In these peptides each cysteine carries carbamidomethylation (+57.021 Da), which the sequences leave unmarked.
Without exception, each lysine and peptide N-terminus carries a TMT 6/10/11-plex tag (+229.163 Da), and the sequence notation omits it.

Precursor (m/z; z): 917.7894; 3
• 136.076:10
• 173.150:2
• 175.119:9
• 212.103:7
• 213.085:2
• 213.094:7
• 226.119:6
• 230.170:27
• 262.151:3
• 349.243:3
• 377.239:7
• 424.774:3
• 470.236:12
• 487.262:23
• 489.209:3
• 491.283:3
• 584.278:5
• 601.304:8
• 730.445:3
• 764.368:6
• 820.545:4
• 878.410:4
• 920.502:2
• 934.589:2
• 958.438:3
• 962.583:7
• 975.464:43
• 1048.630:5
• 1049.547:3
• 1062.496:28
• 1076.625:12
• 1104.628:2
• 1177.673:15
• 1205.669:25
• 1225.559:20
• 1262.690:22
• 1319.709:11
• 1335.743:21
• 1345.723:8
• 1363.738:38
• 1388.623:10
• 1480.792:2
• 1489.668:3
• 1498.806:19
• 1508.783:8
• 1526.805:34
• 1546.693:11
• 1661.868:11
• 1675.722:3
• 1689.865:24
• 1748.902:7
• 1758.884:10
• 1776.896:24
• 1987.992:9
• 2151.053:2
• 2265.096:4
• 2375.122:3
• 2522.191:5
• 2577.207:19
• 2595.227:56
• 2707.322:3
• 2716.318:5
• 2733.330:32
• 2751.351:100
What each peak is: 175.119 -> y1 | 262.151 -> y2 | 487.262 -> y4 | 601.304 -> y5 | 764.368 -> y6 | 878.410 -> y7 | 975.464 -> y8 | 1062.496 -> y9 | 1225.559 -> y10 | 1388.623 -> y11 | 1489.668 -> y12 | 1546.693 -> y13 | 1675.722 -> y14 | 2375.122 -> y18 | 377.239 -> b1 | 491.283 -> b2 | 424.774 -> b3++ | 962.583 -> b4 | 1076.625 -> b5 | 1205.669 -> b6 | 1262.690 -> b7 | 1363.738 -> b8 | 1526.805 -> b9 | 1689.865 -> b10 | 1776.896 -> b11 | 1987.992 -> b13 | 2151.053 -> b14 | 2265.096 -> b15 | 470.236 -> y4-NH3 | 584.278 -> y5-NH3 | 958.438 -> y8-NH3 | 1345.723 -> b8-H2O | 1508.783 -> b9-H2O | 1758.884 -> b11-H2O | 349.243 -> a1 | 820.545 -> a3 | 934.589 -> a4 | 1048.630 -> a5 | 1177.673 -> a6 | 1335.743 -> a8 | 1498.806 -> a9 | 1661.868 -> a10 | 1748.902 -> a11 | 2751.351 -> precursor | 212.103 -> internal-PN | 226.119 -> internal-PQ | 489.209 -> internal-PNYN | 136.076 -> immonium Y | 230.170 -> tag ion
Sequence: FNKNNEGTYYSPNYNPQSR
Match probability: 99%
Lower-ranked matches: none in contention
Theoretical neutral mass: 2750.3454 Da | Precursor mass error: +0.3 ppm | Matched intensity: 81% | Protein's organism: Homo sapiens | Order not shown by the fragments: P16-Q17

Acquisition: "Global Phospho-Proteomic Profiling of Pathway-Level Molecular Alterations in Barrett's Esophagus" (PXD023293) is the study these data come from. The sample was prepared from Homo sapiens. Sample conditions: material: esophageal biopsy; multiplexed: Barrett's esophagus, paired adjacent normal and non-Barrett's control biopsies. The protein sample was treated with trypsin for digestion. The mass spectrometer used for acquisition was Q Exactive HF-X. Peaks come from MaxQuant's processed lists, in which most multiply charged fragments are given as 1+.